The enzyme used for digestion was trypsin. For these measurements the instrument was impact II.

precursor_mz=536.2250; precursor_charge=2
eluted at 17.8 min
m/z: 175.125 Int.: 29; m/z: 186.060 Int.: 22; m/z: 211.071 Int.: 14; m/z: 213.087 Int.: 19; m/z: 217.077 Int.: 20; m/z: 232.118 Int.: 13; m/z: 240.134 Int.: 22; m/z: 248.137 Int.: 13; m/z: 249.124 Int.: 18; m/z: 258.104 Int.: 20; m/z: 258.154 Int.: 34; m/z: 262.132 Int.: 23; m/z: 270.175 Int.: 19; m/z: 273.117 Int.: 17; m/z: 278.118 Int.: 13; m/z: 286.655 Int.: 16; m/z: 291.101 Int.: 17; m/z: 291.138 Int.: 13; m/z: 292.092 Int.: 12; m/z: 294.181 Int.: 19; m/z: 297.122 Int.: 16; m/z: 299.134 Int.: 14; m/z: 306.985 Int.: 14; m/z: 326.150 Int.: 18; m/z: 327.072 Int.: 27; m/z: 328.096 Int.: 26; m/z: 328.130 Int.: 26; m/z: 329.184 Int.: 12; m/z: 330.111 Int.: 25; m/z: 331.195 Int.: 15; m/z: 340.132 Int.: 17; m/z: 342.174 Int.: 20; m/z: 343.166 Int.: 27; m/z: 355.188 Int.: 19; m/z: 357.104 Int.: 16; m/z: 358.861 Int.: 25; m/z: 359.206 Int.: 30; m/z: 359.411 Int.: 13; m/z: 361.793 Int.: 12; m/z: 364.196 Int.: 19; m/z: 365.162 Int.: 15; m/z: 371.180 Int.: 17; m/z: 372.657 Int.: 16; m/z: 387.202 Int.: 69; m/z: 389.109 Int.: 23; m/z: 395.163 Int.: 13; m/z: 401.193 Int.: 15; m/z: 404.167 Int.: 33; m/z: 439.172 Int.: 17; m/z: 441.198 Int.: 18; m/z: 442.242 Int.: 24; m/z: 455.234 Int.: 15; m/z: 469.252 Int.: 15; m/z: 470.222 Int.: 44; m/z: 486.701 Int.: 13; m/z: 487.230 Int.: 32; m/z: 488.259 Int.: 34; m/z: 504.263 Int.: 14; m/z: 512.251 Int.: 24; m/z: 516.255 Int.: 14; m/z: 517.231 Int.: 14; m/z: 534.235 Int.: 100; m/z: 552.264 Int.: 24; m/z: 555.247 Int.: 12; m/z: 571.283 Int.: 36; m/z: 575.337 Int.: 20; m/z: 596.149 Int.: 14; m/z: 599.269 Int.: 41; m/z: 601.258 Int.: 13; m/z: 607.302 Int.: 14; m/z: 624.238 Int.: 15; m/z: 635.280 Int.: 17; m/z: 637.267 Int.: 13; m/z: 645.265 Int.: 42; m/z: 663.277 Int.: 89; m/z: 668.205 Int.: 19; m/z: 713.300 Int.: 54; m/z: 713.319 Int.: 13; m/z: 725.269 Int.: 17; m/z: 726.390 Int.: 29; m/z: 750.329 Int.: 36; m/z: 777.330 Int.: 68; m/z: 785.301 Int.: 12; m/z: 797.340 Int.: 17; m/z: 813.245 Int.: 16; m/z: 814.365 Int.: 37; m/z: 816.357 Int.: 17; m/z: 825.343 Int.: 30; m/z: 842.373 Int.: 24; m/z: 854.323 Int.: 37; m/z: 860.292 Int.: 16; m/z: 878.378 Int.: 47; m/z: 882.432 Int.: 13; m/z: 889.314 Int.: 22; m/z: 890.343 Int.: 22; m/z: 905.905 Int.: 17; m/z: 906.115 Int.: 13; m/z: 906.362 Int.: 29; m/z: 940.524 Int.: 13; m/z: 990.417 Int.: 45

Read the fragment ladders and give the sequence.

For the precursor at m/z 536.2250 in charge state 2+, the neutral mass is 1070.435 Da.

The b series goes from the N-terminus, and its starting value is a proton (1.007):
b2 258.154: +257.147 = possibly E + K, or R + T (order not shown)
b3 387.202: +129.048 = E
b4 534.235: +147.033 = M(+15.99)
b5 663.277: +129.042 = E
b6 777.330: +114.053 = N
b7 906.362: +129.032 = E
Final b -> MH+ less water: 147.07 = F

These singly charged ions give only part of the sequence: [gap 257.147]EM(+15.99)ENEF.

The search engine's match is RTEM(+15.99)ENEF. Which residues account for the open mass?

RT accounts for the 257.147 gap (calc. 257.149).
Total: 1070.434 Da calculated, 1070.435 Da from the precursor.

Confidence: highly likely, 95%
Matched peaks:
ion	m/z
b2	258.154
b3	387.202
b4	534.235
b5	663.277
b6	777.330
b7	906.362
b5-H2O	645.265
b6-CH4SO	713.319
a3	359.206
a5	635.280